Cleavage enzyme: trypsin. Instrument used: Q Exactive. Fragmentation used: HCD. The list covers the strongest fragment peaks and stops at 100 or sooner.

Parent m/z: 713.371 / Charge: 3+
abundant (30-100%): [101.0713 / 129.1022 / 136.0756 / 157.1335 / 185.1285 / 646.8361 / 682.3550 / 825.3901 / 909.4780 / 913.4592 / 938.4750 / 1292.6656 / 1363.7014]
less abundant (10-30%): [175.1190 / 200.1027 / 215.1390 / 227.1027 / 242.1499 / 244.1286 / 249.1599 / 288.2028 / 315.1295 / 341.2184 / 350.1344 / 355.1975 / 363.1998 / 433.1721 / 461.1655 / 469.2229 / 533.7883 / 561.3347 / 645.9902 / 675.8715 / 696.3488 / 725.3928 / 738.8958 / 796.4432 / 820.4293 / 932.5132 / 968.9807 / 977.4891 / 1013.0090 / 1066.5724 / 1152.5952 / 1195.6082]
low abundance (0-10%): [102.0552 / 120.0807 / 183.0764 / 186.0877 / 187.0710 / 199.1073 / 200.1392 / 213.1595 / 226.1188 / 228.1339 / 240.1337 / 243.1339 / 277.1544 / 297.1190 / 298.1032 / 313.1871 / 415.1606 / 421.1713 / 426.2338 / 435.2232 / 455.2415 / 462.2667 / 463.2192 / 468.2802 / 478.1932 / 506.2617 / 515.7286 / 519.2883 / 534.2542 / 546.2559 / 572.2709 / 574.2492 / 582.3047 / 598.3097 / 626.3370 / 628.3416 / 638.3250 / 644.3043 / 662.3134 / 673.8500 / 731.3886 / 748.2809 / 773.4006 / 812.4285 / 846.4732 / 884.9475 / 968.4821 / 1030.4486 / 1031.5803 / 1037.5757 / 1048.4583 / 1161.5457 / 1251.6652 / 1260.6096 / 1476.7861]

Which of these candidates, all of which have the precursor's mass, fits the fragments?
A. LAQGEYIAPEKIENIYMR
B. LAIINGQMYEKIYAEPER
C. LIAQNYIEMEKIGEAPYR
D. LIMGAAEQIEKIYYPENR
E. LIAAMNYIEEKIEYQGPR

LAQGEYIAPEKIENIYMR, candidate A. The b and y ions that match come to 24 for A, 4 for B, 2 for C, 3 for D and 2 for E.

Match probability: 0.99
Peak assignments:
mz,ion
1292.6656,y10
682.3550,y11++
646.8361,y10++
157.1335,a2
913.4592,y15++
101.0713,immonium Q
136.0756,immonium Y
938.4750,y7
1363.7014,y11
825.3901,y6
185.1285,b2
350.1344,internal-GEY
696.3488,y5
820.4293,y13++
1066.5724,y8
968.9807,y16-NH3++
355.1975,internal-PEK
175.1190,y1
533.7883,y8++
977.4891,y16++
469.2229,y3
738.8958,y12++
1013.0090,y17++
315.1295,internal-QGE
227.1027,internal-PE
200.1027,internal-AQ
1195.6082,y9
249.1599,internal-YI-CO
313.1871,b3
463.2192,internal-GEYI
644.3043,b6-H2O
102.0552,immonium E
1476.7861,y12
968.4821,y16-H2O++
884.9475,y14++
277.1544,internal-YI
200.1392,internal-NI-CO
186.0877,internal-QG
478.1932,internal-QGEY
582.3047,y4
228.1339,internal-NI
468.2802,internal-PEKI
638.3250,y10-NH3++
199.1073,internal-PE-CO
426.2338,internal-APEK
297.1190,internal-QGE-H2O
662.3134,b6
187.0710,internal-GE
598.3097,y9++
Probably co-isolated: IENM[Oxidation]EDKATLVLQVVDKPSPPQDLR, charge 4, m/z 713.63; its peaks: b2 243.1339, y2 288.2028, y5 628.3416, y6 725.3928, b6 748.2809, y7 812.4285, y8 909.4780, y9 1037.5757, b9 1048.4583, y10 1152.5952, b10 1161.5457, y11 1251.6652, b11 1260.6096